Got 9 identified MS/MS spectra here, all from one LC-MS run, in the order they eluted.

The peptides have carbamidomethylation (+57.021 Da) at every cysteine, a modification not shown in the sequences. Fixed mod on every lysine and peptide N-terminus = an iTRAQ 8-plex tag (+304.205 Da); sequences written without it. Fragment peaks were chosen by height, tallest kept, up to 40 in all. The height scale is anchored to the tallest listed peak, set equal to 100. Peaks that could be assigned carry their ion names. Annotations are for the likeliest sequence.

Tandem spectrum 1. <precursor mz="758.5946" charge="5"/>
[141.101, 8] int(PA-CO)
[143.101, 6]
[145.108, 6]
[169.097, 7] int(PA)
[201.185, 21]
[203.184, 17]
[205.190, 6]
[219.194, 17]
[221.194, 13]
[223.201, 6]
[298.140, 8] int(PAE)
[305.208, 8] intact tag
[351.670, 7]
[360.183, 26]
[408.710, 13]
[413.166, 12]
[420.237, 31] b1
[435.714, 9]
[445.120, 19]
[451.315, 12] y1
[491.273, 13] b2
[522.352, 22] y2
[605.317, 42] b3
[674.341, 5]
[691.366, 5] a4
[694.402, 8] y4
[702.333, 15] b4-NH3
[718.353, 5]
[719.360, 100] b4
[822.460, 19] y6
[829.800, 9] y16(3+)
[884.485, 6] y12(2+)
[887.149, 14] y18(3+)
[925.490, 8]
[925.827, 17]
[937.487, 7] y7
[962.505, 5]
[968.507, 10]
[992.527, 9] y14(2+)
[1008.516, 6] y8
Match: DANNPAENGDAKTDQAQKADGAGDAK
Estimated probability: 0.90
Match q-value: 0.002

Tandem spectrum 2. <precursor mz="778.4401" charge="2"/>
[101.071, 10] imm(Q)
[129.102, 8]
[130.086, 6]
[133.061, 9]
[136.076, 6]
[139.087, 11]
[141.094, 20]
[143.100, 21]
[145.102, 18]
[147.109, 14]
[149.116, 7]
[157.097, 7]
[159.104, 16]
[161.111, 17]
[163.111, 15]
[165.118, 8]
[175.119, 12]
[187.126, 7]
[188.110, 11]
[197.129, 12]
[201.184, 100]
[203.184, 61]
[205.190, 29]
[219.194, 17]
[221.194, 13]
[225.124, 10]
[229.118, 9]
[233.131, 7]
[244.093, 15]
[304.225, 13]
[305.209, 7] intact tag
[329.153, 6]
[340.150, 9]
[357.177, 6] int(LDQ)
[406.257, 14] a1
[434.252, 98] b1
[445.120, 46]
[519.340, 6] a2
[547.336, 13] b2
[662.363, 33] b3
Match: ELDQLDSK
Estimated probability: 0.90
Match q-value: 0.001

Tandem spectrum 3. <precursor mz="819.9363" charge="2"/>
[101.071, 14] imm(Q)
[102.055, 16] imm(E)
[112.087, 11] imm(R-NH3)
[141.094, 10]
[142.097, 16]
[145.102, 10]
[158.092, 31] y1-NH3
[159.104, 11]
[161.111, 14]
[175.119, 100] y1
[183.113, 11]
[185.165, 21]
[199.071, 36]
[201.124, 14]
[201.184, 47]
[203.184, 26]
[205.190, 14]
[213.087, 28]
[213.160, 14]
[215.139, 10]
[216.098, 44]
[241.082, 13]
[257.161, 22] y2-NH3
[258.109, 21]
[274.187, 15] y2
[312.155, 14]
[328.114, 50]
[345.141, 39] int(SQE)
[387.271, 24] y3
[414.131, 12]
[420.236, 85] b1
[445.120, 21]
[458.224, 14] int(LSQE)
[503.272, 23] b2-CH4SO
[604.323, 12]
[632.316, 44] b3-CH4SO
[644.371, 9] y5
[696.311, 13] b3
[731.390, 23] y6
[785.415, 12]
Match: DM[Oxidation]EVLSQEIVR
Estimated probability: 0.99
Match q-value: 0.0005

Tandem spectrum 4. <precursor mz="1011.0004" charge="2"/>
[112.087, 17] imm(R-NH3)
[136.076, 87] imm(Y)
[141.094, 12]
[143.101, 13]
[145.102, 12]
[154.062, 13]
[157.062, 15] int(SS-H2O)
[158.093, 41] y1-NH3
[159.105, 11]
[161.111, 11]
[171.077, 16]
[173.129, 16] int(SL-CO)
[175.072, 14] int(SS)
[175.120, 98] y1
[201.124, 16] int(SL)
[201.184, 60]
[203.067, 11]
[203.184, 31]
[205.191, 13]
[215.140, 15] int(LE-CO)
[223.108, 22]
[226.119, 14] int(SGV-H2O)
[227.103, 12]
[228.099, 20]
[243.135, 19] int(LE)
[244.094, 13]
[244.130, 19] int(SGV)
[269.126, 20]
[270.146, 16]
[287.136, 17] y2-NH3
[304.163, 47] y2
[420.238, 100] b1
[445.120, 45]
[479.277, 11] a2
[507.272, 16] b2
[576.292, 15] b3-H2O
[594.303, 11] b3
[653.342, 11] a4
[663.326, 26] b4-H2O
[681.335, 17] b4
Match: DSSSLSSYTSGVLEER
Estimated probability: 0.90
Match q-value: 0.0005

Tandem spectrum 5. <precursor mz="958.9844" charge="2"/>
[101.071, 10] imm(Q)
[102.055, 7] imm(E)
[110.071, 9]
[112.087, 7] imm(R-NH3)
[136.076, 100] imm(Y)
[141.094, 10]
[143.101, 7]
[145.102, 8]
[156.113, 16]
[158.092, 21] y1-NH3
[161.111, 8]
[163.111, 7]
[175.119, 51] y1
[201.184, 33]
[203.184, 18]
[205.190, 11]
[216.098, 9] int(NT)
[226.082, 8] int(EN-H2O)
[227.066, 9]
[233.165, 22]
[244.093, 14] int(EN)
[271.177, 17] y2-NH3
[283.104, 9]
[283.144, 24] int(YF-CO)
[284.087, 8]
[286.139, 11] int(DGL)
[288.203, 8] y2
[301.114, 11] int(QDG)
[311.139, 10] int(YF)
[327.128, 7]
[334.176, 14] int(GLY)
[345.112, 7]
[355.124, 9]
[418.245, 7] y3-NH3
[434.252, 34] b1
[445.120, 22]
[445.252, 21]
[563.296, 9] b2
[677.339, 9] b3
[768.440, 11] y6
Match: EENTGAQDGLYFLR
Estimated probability: 0.90
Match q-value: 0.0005

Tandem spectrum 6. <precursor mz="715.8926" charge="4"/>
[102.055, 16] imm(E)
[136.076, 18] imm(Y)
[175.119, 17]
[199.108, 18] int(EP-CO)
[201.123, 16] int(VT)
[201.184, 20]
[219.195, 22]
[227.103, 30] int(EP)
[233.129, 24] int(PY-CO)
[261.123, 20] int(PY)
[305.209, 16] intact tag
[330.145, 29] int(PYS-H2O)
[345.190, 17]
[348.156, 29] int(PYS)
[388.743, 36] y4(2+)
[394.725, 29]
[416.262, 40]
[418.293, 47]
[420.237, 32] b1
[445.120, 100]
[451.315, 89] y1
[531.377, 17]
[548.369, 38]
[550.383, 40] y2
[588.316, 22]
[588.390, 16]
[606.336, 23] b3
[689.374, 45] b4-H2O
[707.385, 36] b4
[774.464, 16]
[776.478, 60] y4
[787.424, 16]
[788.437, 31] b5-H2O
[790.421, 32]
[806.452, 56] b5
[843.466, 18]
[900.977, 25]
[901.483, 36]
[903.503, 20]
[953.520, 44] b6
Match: DSVTVFVSNLPYSIEEPEVK
Estimated probability: 0.90
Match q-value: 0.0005

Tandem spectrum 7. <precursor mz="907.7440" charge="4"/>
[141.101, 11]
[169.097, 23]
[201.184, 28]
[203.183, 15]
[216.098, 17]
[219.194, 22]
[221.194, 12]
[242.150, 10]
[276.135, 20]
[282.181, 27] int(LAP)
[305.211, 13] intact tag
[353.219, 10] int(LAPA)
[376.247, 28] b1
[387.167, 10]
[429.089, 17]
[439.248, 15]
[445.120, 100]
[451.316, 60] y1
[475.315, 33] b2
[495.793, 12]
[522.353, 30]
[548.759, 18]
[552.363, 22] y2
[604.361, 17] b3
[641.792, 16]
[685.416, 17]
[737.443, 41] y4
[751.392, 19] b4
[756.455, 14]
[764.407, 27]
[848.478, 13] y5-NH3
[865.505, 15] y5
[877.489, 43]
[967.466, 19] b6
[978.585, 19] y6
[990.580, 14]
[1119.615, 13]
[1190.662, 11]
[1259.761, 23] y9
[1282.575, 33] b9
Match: AVEM[Oxidation]SEEADILSVSQFQLAPAILQGQTK
Estimated probability: 0.90
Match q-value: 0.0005

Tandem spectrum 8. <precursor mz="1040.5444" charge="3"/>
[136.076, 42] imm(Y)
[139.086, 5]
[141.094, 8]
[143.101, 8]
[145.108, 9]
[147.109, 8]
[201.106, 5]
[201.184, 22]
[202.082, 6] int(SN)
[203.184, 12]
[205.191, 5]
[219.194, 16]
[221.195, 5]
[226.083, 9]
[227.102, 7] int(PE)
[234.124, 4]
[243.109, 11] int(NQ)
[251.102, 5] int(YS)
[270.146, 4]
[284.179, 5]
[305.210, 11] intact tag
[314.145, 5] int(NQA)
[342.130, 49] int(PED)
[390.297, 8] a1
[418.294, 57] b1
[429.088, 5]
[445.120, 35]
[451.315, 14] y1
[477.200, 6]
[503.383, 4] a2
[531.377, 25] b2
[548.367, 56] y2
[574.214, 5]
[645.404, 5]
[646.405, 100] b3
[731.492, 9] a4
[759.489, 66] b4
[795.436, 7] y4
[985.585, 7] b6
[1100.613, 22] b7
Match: LIDLPEDYSSLINQASNFSCPK
Estimated probability: 0.90
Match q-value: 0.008

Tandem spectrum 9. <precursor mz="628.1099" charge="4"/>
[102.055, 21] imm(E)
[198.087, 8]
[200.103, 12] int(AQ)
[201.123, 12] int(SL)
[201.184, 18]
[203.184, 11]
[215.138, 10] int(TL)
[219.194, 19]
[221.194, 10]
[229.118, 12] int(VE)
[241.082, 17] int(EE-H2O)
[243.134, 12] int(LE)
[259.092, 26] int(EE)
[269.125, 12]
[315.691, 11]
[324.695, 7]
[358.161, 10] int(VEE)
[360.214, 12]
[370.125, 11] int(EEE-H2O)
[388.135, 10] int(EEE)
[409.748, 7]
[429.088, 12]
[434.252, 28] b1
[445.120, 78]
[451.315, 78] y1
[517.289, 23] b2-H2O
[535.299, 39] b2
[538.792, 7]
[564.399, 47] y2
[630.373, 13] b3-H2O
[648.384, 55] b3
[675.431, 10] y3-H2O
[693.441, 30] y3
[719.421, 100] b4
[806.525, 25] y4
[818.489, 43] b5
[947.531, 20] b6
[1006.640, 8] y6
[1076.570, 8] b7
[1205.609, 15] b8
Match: ETLAVEEEVAQSLLELK
Estimated probability: 0.99
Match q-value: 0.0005

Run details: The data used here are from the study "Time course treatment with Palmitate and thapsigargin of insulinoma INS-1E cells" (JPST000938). The biological material was derived from Rattus rattus. Experimental condition: material: INS-1E insulinoma cells; strain: INS-1E. The enzyme used for digestion was trypsin. Spectra from LTQ Orbitrap Velos, fragmentation method HCD.